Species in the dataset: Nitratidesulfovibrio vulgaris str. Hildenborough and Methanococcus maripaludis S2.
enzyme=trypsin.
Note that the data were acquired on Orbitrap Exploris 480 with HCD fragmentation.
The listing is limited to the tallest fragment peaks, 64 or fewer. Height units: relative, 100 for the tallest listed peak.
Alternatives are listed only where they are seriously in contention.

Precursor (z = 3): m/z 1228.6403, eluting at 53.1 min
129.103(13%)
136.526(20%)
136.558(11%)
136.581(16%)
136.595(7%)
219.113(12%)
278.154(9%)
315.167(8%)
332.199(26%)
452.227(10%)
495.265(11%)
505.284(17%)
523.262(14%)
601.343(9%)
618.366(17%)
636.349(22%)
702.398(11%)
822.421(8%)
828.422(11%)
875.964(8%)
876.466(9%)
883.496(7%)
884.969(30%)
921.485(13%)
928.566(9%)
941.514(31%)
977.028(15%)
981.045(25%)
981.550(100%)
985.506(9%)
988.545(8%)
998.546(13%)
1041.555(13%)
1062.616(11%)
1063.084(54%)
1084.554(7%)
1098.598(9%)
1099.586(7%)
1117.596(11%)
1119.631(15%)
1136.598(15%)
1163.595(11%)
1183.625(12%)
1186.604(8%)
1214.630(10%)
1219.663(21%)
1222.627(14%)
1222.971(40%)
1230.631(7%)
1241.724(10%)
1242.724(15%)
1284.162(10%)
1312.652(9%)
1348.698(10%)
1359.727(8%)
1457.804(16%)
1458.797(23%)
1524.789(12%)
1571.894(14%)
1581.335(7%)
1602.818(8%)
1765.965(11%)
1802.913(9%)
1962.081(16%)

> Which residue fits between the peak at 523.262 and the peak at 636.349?
Observed difference: 113.087. Matching residue: leucine or isoleucine (L/I). Residue mass: 113.084.

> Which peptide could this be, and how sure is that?
KADHAIGEVYVETNKLLAENEELEQEILNLMK
Confidence in the match: near certain
Other possibilities: none

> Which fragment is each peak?
y2 278.15
y4 505.28
y5 618.37
y8 988.55
y9 1117.60
y11 1359.73
y13 1602.82
y15 1802.91
y26++ 1524.79
y27++ 1581.34
b3 315.17
b4 452.23
b5 523.26
b6 636.35
b8 822.42
b9 921.49
b10 1084.55
b11 1183.63
b12 1312.65
b15++ 828.42
b16++ 884.97
b17++ 941.51
b18++ 977.03
b19++ 1041.56
b23++ 1284.16
b24++ 1348.70
y1-H2O 129.10
y5-NH3 601.34
y9-H2O 1099.59
b16-H2O++ 875.96
b16-NH3++ 876.47
precursor-H2O+++ 1222.63
precursor-NH3+++ 1222.97
Looks chimeric with: FAIYPVGHITDALELLTGLQAGR, 2+, precursor 1228.18. Ions: b2 219.11, b3 332.20, b4 495.27, y7 702.40, y9 928.57, b9 998.55, b11 1214.63, y12 1241.72, y14 1457.80